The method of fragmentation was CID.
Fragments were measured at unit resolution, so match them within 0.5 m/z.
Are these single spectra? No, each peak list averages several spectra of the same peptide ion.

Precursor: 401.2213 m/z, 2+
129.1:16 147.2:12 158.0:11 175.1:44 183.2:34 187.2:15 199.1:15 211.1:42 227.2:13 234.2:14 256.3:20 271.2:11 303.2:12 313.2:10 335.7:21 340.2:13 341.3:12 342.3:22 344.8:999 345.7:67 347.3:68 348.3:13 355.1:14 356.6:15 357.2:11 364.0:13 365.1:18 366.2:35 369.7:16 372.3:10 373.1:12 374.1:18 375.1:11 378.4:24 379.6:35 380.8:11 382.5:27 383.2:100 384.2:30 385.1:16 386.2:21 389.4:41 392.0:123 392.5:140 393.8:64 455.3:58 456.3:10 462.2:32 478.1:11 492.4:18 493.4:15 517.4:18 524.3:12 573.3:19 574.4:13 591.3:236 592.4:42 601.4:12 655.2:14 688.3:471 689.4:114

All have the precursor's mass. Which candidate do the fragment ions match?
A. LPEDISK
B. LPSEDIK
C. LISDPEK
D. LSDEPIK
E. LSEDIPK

Option A. b and y ions that find a matching peak: 11 for A, 7 for B, 6 for C, 6 for D and 6 for E.

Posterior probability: 0.99
Peak annotations: a2 = 183.2; b2 = 211.1; y6-18^2 = 335.7; y6^2 = 344.8; y3 = 347.3; parent-18^2 = 392.5; b4 = 455.3; b4 M+1 = 456.3; y4 = 462.2; y5 = 591.3; y5 M+1 = 592.4; y6 = 688.3; y6 M+1 = 689.4